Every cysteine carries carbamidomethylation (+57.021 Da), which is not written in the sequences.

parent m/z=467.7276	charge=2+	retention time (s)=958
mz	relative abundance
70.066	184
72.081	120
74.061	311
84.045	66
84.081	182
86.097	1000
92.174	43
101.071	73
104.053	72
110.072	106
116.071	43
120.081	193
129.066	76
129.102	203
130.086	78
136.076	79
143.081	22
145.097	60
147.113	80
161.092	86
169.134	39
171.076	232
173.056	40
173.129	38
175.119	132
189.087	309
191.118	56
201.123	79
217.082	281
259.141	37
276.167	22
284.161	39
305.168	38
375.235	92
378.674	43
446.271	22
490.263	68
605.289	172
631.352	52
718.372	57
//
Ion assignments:
175.12  y1
276.17  y2
375.24  y3
490.26  y4
605.29  y5
718.37  y6
217.08  b2
259.14  y2-NH3
74.06  a1
189.09  a2
173.13  VT-CO internal
201.12  VT internal
72.08  Imm-V
86.10  Imm-L/I
Putative peptide: TDIDDVTR
How sure: very high
Modifications: none; Chemical formula: C37H63N11O17; Mass error: +0.3 ppm; Neutral mass: 933.441 Da; Stretches of unproven order: T1-D2

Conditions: The biological material was derived from Aliivibrio salmonicida LFI1238. Sample details: strain: LFI1238; medium: minimal medium with 1% beta-chitin as sole carbon source; time: mid-exponential phase. Digestion protease: trypsin. Instrument: Q Exactive (fragmentation by HCD).